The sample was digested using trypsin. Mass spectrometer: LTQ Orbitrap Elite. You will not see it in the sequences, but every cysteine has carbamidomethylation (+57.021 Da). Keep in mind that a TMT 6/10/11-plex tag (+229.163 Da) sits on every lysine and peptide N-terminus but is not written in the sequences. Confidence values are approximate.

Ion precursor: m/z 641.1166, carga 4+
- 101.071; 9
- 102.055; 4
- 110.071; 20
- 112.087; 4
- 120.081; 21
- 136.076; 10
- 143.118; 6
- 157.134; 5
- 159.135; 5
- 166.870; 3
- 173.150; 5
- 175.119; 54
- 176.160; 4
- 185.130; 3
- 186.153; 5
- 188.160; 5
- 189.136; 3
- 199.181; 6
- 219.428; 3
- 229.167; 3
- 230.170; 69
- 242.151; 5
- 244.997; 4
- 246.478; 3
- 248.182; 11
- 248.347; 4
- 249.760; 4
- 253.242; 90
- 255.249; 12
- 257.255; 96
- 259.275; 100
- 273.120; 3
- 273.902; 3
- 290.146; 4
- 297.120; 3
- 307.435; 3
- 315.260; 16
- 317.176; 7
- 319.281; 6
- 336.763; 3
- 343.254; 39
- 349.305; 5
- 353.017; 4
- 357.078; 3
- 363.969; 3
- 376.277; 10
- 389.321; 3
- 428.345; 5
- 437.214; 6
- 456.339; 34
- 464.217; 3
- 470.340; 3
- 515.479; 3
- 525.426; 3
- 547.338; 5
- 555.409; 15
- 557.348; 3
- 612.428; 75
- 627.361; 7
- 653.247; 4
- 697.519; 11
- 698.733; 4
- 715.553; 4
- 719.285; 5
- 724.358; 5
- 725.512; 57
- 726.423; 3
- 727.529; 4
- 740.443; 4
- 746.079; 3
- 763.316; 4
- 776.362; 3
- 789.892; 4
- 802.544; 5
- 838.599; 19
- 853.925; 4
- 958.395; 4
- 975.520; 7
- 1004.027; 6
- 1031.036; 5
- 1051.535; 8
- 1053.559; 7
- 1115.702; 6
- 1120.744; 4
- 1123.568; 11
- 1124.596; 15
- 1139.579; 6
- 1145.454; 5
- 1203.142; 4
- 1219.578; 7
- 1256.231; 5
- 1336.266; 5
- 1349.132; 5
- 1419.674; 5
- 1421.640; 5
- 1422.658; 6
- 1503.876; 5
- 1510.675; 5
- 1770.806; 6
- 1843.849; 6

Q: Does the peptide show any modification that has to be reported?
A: The answer is no.

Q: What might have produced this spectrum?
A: LLVGLLQANRDESKEFDR
Probability correct: 0.99
Close rivals: -

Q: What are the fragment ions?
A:
m/z 612.428: b4
m/z 230.170: intact tag
m/z 725.512: b5
m/z 175.119: y1
m/z 343.254: b1
m/z 456.339: b2
m/z 120.081: immonium F
m/z 838.599: b6
m/z 315.260: a1
m/z 555.409: b3
m/z 697.519: a5
m/z 101.071: immonium Q
m/z 975.520: y14^2
m/z 1053.559: y16^2
m/z 1004.027: y15^2
m/z 437.214: y3
m/z 428.345: a2
m/z 789.892: y11-NH3^2
m/z 102.055: immonium E
m/z 112.087: immonium R-NH3
m/z 290.146: y2
m/z 853.925: y12-NH3^2
m/z 273.120: y2-NH3

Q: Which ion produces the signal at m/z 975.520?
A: The peak at m/z 975.520 is the ion y14^2, which here means the last 14 residues (LLQANRDESKEFDR), charge 2+.

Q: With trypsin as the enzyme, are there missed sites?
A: The number of missed sites is 2: after R10 and K14.